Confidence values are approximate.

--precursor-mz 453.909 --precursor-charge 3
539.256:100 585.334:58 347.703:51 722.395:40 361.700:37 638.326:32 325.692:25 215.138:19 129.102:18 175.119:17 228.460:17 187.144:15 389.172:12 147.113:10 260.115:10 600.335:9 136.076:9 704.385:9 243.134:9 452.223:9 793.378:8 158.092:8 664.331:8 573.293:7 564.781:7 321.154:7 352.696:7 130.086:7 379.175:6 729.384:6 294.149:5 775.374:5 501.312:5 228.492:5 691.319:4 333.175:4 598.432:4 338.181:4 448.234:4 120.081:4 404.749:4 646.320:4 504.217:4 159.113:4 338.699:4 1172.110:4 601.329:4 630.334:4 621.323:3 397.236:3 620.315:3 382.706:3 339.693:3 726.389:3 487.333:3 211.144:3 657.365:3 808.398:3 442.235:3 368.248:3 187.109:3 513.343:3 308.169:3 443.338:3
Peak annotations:
* 136.076 = Imm-Y
* 158.092 = y1-NH3+
* 159.113 = internal VS-CO
* 175.119 = y1+
* 187.109 = internal VS
* 187.144 = a2+
* 215.138 = b2+
* 321.154 = y2-NH3+
* 338.181 = y2+
* 352.696 = b6-H2O++
* 361.700 = b6++
* 448.234 = precursor-NH3+++
* 452.223 = y3+
* 539.256 = y4+
* 564.781 = y9-NH3++
* 573.293 = y9++
* 585.334 = b5+
* 620.315 = y5-H2O+
* 621.323 = y10-NH3++
* 638.326 = y5+
* 704.385 = b6-H2O+
* 722.395 = b6+
Top hit: TIRVDHVSNYR (confidence 0.99)
Elemental formula: C58H94N20O18; Calculated monoisotopic mass: 1358.7055 Da; Explained intensity: 57%; Cleavages seen: 7 of 10; Source protein: RNA-binding motif protein, X-linked 2 (RBMX2, Q9Y388); Protein positions: 106-116; Residues the ladder does not order: T1-I2, R3-D5

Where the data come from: The sample under study is from Homo sapiens. Experimental condition: strain: HEK-293T; material: nuclear extract; extract: mNeonGreen-Trap immunoprecipitation. Proteins were digested with trypsin. Fragmentation was carried out by HCD, with Orbitrap Exploris 480 as the instrument.